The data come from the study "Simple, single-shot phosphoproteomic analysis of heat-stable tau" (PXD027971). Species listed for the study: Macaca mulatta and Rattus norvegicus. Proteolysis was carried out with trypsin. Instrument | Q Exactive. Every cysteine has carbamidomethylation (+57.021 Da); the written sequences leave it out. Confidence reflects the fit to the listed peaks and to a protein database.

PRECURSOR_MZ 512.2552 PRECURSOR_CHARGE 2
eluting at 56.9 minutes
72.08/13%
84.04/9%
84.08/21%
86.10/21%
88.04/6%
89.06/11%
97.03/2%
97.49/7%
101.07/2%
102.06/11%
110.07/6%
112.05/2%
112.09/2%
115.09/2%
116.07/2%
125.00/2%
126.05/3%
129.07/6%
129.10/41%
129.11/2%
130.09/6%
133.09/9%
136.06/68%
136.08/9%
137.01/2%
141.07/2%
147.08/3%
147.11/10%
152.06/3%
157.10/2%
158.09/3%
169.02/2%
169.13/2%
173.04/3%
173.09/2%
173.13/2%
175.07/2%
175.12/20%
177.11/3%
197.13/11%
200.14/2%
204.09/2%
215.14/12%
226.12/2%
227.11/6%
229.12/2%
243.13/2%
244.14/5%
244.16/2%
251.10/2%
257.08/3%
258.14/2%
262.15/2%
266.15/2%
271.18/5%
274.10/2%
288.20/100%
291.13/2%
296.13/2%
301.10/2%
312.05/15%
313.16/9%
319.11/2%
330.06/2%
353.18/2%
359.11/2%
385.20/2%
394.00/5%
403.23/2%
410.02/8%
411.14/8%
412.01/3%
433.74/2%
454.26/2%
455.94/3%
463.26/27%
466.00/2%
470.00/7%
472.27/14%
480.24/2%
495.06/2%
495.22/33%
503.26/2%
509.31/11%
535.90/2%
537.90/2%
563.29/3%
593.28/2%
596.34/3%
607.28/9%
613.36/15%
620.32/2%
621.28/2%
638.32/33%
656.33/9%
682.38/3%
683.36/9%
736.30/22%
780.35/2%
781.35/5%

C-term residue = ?
Residue: arginine (R).

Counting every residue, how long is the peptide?
Residue count: 8.

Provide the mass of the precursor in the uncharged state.
1022.496 Da, i.e. (m/z − 1.00728) × 2.

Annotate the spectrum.
mz,ion
175.12,y1 +R
288.20,y2 +L
403.23,y3 +D
613.36,y5 +PI
244.14,b2 +SR
411.14,b3 +S(+79.97)
621.28,b5 +PI
736.30,b6 +D
158.09,y1-NH3
271.18,y2-NH3
596.34,y5-NH3
682.38,y6-H3PO4
227.11,b2-NH3
313.16,b3-H3PO4
262.15,b5-H3PO4++
638.32,b6-H3PO4
593.28,a5
463.26,parent-H3PO4++
503.26,parent-H2O++
86.10,imm L/I
88.04,imm D
112.09,imm R-NH3
129.11,imm R

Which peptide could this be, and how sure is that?
  SRS(+79.97)PIDLR (prob. 95%)

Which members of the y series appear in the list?
y1, y2, y3 and y5.

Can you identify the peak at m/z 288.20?
The peak at m/z 288.20 is the ion y2, which here means the last 2 residues (LR), charge 1+.

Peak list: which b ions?
b2, b3, b5 and b6.